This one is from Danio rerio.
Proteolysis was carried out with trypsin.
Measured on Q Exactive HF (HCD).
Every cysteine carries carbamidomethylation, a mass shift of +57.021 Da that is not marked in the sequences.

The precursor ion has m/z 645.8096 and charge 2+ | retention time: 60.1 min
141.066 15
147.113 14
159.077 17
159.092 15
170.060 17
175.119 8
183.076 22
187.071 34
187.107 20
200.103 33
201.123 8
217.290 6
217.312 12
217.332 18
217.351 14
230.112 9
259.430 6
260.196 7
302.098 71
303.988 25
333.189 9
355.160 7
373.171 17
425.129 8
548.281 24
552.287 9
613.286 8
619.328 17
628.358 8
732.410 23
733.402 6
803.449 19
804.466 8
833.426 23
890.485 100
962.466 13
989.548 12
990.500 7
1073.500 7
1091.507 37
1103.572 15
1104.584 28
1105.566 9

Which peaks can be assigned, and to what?
y1 at 147.113, imm W at 159.092, b2-NH3 at 183.076, b2 at 200.103, y2 at 333.189, y5 at 548.281, y7 at 833.426, y8 at 962.466, y9-H2O at 1073.500, y9 at 1091.507

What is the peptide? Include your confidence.
1. AQEEWVSGAWK (confident, 99%)
Likely co-fragmented peptide: GEDVSALETELK, 2+, precursor 645.82. Ions: b2 at 187.071, y2 at 260.196, b3 at 302.098, y5 at 619.328, y6 at 732.410, y7 at 803.449, y8 at 890.485, y9 at 989.548